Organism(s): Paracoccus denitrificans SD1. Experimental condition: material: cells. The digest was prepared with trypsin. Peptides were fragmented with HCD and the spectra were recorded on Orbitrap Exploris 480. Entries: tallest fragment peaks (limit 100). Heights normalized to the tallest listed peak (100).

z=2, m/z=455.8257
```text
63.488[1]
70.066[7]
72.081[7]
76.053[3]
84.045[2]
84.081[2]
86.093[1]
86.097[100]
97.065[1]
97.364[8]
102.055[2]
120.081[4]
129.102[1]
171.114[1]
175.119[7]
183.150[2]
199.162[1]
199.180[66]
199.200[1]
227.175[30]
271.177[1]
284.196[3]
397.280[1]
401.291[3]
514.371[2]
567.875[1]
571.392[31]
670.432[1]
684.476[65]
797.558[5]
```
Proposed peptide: LIIGLLLR
Posterior probability: 0.99
Elemental formula: C44H83N11O9; Calculated mass: 909.6375 Da; Mass error: -0.7 ppm; Matched intensity: 87%; Bond coverage: 6 of 7; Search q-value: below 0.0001; Organism: Paracoccus denitrificans; Residues whose order the peaks leave open: none
Labelled peaks: 175.119 y1 +R, 401.291 y3 +LL, 514.371 y4 +L, 571.392 y5 +G, 684.476 y6 +I, 797.558 y7 +I, 227.175 b2 +LI, 397.280 b4 +IG, 271.177 y2-17, 199.180 a2, 171.114 internal-IG, 284.196 internal-IIG, 86.097 immonium L/I